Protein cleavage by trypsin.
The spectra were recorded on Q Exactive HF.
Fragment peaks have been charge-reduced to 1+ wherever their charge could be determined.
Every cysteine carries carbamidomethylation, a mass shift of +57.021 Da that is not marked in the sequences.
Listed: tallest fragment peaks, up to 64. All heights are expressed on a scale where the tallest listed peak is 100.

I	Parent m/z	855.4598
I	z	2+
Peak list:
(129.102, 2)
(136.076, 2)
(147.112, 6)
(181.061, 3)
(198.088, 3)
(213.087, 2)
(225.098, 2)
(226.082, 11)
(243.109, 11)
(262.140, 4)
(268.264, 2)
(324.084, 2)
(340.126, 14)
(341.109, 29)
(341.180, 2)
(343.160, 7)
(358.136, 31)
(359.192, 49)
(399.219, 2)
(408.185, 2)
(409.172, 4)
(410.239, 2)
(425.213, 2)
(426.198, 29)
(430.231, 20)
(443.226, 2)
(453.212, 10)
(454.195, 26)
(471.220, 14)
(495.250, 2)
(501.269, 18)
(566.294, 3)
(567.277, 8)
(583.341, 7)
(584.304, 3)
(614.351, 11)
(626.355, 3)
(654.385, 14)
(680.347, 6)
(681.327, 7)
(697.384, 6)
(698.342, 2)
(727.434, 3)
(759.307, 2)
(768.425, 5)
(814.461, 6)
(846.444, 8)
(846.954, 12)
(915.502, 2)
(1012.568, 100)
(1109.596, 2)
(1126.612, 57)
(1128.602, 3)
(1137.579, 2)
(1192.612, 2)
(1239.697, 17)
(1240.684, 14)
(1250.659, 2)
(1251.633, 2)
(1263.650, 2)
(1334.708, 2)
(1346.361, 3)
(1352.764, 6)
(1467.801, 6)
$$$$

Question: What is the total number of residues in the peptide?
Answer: 16 amino acid residues.

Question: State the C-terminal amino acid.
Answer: Lysine (K)

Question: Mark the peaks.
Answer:
  147.11 y1 +K
  262.14 y2 +D
  359.19 y3 +P
  430.23 y4 +A
  501.27 y5 +A
  614.35 y6 +L
  727.43 y7 +L
  814.46 y8 +S
  1012.57 y10 +PT
  1126.61 y11 +N
  1239.70 y12 +L
  1352.76 y13 +L
  1467.80 y14 +D
  243.11 b2 +QN
  358.14 b3 +D
  471.22 b4 +L
  584.30 b5 +L
  698.34 b6 +N
  129.10 y1-H2O
  341.18 y3-H2O
  399.22 y8-NH3++
  1109.60 y11-NH3
  225.10 b2-H2O
  226.08 b2-NH3
  340.13 b3-H2O
  341.11 b3-NH3
  453.21 b4-H2O
  454.20 b4-NH3
  566.29 b5-H2O
  567.28 b5-NH3
  681.33 b6-NH3
  1192.61 b11-NH3
  1263.65 b12-NH3
  1334.71 b13-NH3
  443.23 a4
  846.44 p-H2O++
  213.09 internal PD
  343.16 internal NDL
  583.34 internal PTSLLA

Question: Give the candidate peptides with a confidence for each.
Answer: QNDLLNPTSLLAAPDK
Confidence in the match: firm
Could also be: none found

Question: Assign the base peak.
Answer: mz=1012.568; ion=y10; description=the last 10 residues (PTSLLAAPDK), charge 1+